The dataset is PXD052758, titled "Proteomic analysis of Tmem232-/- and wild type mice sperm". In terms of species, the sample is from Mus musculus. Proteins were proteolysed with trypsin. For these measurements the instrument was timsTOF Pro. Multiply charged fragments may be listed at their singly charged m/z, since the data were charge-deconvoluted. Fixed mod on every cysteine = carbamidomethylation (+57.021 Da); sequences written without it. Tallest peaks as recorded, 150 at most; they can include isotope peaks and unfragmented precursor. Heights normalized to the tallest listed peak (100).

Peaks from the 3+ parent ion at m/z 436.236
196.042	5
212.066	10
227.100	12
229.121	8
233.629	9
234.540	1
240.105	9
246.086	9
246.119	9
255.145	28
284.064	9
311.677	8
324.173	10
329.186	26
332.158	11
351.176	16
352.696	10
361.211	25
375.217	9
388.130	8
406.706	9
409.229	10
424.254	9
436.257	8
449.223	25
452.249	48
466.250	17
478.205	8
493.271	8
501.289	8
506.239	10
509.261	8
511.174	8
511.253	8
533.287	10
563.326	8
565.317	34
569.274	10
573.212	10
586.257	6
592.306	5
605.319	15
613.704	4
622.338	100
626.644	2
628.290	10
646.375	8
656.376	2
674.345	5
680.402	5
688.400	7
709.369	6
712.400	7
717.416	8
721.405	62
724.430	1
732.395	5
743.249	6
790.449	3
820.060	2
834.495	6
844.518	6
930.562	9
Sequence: NNMLLVGVHGPR (0.90)
Molecular formula: C56H95N19O15S
Bonds covered: 6 of 11
Neutral mass: 1305.686 Da
Termini: one end was not made by the enzyme
Labelled peaks:
* 622.34 = y6
* 721.41 = y7
* 565.32 = y5
* 255.15 = y2-NH3
* 329.19 = y3
* 361.21 = y7++
* 449.22 = y4-NH3
* 466.25 = y4
* 351.18 = GVHG internal
* 605.32 = y6-NH3
* 212.07 = b2-NH3
* 569.27 = b5-NH3
* 409.23 = y8-NH3++
* 352.70 = y7-NH3++
* 233.63 = y4++
* 930.56 = y9-NH3
* 509.26 = b10-H2O++
* 311.68 = y6++
* 834.50 = y8